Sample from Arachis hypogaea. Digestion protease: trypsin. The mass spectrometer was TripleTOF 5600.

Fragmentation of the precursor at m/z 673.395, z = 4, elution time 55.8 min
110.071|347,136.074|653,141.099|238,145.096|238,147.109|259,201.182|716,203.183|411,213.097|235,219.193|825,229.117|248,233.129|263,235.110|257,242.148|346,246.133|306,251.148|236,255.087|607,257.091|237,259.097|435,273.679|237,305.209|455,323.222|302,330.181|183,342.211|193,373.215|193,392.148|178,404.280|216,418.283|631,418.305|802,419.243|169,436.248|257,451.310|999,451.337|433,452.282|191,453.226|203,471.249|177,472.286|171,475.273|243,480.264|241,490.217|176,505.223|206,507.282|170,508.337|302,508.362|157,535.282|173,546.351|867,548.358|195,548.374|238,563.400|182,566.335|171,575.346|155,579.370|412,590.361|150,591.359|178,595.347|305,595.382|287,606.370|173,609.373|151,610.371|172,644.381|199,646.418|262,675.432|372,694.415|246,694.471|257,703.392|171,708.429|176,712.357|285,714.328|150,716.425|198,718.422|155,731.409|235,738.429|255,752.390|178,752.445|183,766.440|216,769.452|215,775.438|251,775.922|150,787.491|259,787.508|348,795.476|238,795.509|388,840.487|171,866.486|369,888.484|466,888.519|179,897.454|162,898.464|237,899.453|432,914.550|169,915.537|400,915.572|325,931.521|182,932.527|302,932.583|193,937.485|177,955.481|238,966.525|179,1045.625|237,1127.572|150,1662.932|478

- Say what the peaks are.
  451.310 [y1 +K(+304.21)]; 508.337 [y2 +G]; 595.382 [y3 +S]; 795.476 [y5 +TV]; 1045.625 [y7 +LH]; 644.381 [y9²⁺ +EL]; 775.438 [y11²⁺ +DF]; 1662.932 [y12 +I]; 888.519 [y13²⁺ +I]; 418.305 [b1 +(+304.21)-L]; 546.351 [b2 +Q]; 787.491 [b4 +QL]; 915.572 [b5 +Q]; 914.550 [y6-H2O]; 915.537 [y6-NH3]; 766.440 [y11-H2O²⁺]; 646.418 [a3]; 110.071 [imm(H)]; 305.209 [whole tag]

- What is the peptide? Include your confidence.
  (+304.21)-LQQLQIIDFELLHTVSGK(+304.21)
ID confidence: 99%

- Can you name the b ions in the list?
  b1, b2, b4 and b5.